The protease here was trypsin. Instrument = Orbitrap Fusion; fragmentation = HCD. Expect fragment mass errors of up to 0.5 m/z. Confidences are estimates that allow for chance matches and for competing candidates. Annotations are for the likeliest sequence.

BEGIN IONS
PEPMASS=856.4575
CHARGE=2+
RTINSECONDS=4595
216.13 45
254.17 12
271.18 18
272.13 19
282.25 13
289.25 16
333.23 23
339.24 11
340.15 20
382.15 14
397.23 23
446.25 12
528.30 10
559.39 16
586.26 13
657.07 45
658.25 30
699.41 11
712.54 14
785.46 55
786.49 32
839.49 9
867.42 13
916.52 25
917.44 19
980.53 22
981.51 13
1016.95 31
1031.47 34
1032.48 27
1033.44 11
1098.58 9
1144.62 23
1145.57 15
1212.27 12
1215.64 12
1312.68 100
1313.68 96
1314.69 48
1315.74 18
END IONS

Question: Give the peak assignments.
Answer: 254.17 = b(3)-H2O+, 272.13 = b(3)+, 333.23 = y(2)+, 382.15 = b(4)-H2O+, 446.25 = y(3)+, 559.39 = y(4)+, 657.07 = y(11)++, 785.46 = y(6)+, 786.49 = y(6)+ iso1, 916.52 = y(7)+, 917.44 = y(7)+ iso1, 1031.47 = y(8)+, 1032.48 = y(8)+ iso1, 1144.62 = y(9)+, 1145.57 = y(9)+ iso1, 1215.64 = y(10)+, 1312.68 = y(11)+, 1313.68 = y(11)+ iso1

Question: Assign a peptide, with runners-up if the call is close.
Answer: AISQPALDMPELLWK, near certain